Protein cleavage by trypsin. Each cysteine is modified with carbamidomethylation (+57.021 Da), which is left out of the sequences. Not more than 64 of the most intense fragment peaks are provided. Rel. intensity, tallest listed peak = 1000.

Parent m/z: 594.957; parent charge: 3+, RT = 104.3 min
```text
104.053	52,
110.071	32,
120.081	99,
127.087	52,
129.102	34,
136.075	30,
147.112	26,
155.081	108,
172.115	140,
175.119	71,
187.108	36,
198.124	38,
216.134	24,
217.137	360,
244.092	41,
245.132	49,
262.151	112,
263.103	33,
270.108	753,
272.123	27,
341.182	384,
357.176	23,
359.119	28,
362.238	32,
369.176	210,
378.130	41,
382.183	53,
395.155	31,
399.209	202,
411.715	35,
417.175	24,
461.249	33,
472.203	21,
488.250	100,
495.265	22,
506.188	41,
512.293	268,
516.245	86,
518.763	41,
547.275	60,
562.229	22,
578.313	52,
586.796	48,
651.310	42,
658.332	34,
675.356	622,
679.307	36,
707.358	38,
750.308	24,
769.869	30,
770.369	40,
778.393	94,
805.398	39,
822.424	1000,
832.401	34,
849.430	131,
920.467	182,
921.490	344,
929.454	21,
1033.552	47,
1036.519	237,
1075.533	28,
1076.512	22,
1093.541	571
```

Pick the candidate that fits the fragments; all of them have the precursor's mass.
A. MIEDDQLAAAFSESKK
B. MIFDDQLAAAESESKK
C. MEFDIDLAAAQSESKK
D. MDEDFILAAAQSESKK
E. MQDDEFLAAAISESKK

B

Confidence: almost certain
Assigned peaks:
m/z 104.053: immonium M
m/z 120.081: immonium F
m/z 129.102: y1-H2O
m/z 147.112: y1
m/z 217.137: a2
m/z 245.132: b2
m/z 362.238: y3
m/z 578.313: y5
m/z 707.358: y6
m/z 750.308: b6
m/z 769.869: y14²⁺
m/z 770.369: y14²⁺ 13C
m/z 778.393: y7
m/z 832.401: y8-NH3
m/z 849.430: y8
m/z 920.467: y9
m/z 1033.552: y10
m/z 1076.512: b10